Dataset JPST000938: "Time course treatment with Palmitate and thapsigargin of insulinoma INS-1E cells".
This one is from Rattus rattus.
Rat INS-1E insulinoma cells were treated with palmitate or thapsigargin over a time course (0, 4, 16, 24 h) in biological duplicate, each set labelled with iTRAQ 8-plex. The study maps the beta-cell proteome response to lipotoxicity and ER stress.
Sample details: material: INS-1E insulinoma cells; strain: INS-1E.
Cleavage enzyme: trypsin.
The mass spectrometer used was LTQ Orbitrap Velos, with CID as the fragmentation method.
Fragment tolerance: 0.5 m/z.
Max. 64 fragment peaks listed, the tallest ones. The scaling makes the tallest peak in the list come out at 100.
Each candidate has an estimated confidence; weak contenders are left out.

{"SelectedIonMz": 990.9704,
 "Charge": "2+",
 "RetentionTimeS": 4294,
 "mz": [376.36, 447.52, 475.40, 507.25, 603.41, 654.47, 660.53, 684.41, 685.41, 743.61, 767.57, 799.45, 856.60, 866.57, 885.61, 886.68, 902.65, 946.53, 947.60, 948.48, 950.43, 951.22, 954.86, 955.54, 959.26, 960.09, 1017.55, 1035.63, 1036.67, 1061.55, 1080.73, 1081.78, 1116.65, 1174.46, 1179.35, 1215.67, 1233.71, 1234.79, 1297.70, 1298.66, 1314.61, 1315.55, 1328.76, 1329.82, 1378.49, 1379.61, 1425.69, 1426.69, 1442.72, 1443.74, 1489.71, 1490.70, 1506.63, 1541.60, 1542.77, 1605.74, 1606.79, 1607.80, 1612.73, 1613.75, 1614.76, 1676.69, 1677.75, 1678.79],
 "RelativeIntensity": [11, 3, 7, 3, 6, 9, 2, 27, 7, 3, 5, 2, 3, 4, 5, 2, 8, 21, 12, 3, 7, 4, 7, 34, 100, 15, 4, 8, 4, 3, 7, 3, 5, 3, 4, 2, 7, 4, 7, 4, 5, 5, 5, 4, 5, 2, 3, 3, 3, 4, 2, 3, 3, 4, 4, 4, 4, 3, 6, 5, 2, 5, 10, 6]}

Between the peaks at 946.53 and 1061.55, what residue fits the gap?
The spacing of 115.02 matches aspartate (D), whose residue mass is 115.03.

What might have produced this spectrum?
[iTRAQ8plex]-AVQGM[Oxidation]LDFDYVC[Carbamidomethyl]SR - secure, 99%

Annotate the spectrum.
376.36 [b1], 447.52 [a2], 475.40 [b2], 603.41 [b3], 660.53 [b4], 684.41 [y5], 685.41 [y5+i], 799.45 [y6], 902.65 [b6-18], 946.53 [y7], 947.60 [y7+i], 1017.55 [b7-18], 1035.63 [b7], 1036.67 [b7+i], 1061.55 [y8], 1297.70 [b9], 1298.66 [b9+i], 1442.72 [b10-18], 1443.74 [b10-17], 1489.71 [y12-17], 1506.63 [y12], 1605.74 [y13], 1606.79 [y13+i]

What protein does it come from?
ATP-citrate synthase (Acly, P16638, Rattus norvegicus), residues 507 to 520.

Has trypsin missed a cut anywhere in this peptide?
Missed cleavages: none.

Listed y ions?
y5, y6, y7, y8, y12 and y13.